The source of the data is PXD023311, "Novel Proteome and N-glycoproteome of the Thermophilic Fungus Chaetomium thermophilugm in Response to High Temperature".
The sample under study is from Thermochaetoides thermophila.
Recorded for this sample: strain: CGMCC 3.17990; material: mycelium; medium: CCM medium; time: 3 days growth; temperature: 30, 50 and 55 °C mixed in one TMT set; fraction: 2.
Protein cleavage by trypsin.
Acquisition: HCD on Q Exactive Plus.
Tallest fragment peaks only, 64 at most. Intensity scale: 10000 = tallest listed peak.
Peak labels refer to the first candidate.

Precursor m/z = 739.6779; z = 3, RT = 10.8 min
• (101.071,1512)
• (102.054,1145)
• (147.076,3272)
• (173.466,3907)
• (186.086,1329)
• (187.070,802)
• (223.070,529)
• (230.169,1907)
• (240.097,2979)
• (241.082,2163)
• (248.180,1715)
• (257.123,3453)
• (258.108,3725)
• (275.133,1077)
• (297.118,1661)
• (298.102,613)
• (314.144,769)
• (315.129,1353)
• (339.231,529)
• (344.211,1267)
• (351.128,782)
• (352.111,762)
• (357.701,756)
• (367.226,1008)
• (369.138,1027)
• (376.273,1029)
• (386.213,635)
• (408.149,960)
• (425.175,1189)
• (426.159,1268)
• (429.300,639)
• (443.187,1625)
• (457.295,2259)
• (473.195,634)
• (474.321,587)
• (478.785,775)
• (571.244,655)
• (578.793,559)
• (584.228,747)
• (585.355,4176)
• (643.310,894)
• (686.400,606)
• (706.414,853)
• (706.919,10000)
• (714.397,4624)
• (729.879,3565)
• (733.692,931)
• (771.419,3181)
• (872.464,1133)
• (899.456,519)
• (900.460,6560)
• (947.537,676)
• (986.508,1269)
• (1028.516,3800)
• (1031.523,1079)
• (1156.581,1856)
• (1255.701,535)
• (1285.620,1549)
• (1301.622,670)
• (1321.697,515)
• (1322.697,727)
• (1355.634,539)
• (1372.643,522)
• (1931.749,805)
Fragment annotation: imm. Q = 101.071 | imm. E = 102.054 | y1 = 147.076 | cleaved tag = 230.169 | y2-H2O = 257.123 | y2-NH3 = 258.108 | y2 = 275.133 | internal-QEG-H2O = 297.118 | internal-GQQ = 314.144 | internal-QEG = 315.129 | b1 = 344.211 | a2 = 429.300 | y4-NH3 = 443.187 | b2 = 457.295 | internal-QQES = 473.195 | y5-H2O = 571.244 | b3 = 585.355 | a4 = 686.400 | b4 = 714.397 | b5 = 771.419 | a6 = 872.464 | b6 = 900.460 | b7 = 1028.516 | b8 = 1156.581 | b9 = 1285.620 | b10-NH3 = 1355.634 | b10 = 1372.643
Best match: (+229.16)-NIQEGEQQESQQEGQQQ, probability 0.98
Formula: C85[13C]4H142N27[15N]O38
Theoretical neutral mass: 2216.0144 Da
Bond coverage: 12 of 16
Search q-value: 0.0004
Measured neutral mass: 2216.012 Da
Order taken from the database: Q11-Q15